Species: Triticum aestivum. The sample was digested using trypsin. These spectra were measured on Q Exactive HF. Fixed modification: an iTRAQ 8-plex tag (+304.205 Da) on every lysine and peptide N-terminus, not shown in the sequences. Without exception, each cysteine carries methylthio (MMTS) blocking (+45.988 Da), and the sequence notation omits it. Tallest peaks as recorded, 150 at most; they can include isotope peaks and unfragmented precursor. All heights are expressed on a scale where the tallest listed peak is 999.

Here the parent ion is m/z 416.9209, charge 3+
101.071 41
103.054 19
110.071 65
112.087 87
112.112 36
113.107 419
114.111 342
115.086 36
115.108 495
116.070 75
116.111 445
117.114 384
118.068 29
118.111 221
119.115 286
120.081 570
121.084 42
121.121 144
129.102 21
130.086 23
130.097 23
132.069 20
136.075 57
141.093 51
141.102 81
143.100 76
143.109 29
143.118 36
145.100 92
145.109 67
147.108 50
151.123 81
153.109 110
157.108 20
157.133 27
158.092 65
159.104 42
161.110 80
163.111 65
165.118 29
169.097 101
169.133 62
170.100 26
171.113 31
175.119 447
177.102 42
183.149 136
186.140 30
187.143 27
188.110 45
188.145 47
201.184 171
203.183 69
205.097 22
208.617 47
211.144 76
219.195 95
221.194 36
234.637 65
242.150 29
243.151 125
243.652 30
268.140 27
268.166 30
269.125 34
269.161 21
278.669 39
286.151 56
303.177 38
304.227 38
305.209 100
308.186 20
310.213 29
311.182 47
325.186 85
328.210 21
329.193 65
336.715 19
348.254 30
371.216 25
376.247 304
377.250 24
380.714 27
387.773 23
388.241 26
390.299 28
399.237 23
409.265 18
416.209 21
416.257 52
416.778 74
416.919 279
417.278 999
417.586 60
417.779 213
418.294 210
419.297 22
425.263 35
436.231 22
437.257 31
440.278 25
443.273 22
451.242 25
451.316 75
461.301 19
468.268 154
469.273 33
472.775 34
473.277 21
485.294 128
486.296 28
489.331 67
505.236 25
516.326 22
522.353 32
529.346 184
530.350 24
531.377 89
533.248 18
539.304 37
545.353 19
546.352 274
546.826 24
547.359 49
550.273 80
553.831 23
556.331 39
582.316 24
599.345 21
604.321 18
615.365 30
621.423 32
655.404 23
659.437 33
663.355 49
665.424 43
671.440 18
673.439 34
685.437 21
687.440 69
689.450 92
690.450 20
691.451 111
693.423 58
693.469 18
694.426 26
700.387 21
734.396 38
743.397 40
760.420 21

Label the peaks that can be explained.
175.119 = y(1); 388.241 = y(3); 485.294 = y(4); 243.151 = y(4)++; 556.331 = y(5); 278.669 = y(5)++; 760.420 = y(7); 380.714 = y(7)++; 437.257 = y(8)++; 376.247 = b(1); 489.331 = b(2); 546.352 = b(3); 693.423 = b(4); 157.108 = y(1)-H2O; 158.092 = y(1)-NH3; 371.216 = y(3)-NH3; 468.268 = y(4)-NH3; 234.637 = y(4)-NH3++; 539.304 = y(5)-NH3; 743.397 = y(7)-NH3; 348.254 = a(1); 665.424 = a(4); 416.919 = parent+++; 311.182 = int(PGR); 112.087 = immonium R-NH3; 113.107 = reporter ion; 114.111 = reporter ion; 115.108 = reporter ion; 116.111 = reporter ion; 117.114 = reporter ion; 118.111 = reporter ion; 119.115 = reporter ion; 121.121 = reporter ion; 243.652 = y(4)++ isotope; 377.250 = b(1) isotope; 469.273 = y(4)-NH3 isotope; 486.296 = y(4) isotope; 547.359 = b(3) isotope; 694.426 = b(4) isotope

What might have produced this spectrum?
{"ALGFAPGRR": "almost certain"}

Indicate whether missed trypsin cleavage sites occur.
1, after R8.

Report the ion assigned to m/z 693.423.
m/z: 693.423 | Ion: b(4) | Description: the first 4 residues (ALGF), charge 1+

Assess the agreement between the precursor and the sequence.
With a calculated m/z of 416.9208, the error comes to +0.3 ppm.